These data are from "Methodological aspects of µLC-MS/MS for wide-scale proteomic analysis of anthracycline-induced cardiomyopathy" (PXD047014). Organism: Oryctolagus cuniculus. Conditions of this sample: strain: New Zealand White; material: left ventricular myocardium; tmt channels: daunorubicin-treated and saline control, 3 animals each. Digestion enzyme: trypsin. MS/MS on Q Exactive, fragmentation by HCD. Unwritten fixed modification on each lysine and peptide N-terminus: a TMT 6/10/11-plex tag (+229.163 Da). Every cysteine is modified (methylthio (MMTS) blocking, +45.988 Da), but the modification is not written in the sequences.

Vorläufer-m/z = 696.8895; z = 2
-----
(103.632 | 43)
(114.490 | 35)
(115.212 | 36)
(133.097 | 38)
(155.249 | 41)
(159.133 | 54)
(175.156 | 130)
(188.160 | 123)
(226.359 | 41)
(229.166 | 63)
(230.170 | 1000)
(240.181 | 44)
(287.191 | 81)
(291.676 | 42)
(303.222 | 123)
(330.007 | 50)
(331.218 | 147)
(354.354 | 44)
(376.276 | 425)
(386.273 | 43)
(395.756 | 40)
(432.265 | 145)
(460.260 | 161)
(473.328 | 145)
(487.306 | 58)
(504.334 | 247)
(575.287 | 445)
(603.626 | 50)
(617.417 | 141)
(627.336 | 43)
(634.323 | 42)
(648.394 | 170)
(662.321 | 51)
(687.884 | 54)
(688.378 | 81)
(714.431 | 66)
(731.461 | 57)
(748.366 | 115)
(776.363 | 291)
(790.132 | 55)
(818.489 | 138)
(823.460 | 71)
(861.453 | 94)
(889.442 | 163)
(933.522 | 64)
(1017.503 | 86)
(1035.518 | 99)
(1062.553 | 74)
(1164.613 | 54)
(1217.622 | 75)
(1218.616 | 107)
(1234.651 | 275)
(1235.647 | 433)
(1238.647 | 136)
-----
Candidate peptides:
1. TEDSNLQK (99%)
Molecular formula: C53[13C]8H103N13[15N]2O21; Monoisotopic mass: 1391.7662 Da; Share of listed intensity explained: 62%; Cleavages seen: 7 of 7; Precursor neutral mass: 1391.764 Da; Order not shown by the fragments: none
Marked peaks:
* 230.170 = tag ion
* 303.222 = a1
* 331.218 = b1
* 376.276 = y1
* 432.265 = a2
* 460.260 = b2
* 487.306 = y2-NH3
* 504.334 = y2
* 575.287 = b3
* 617.417 = y3
* 634.323 = a4
* 662.321 = b4
* 687.884 = precursor-H2O++
* 688.378 = precursor-NH3++
* 714.431 = y4-NH3
* 731.461 = y4
* 748.366 = a5
* 776.363 = b5
* 818.489 = y5
* 861.453 = a6
* 889.442 = b6
* 933.522 = y6
* 1017.503 = b7
* 1062.553 = y7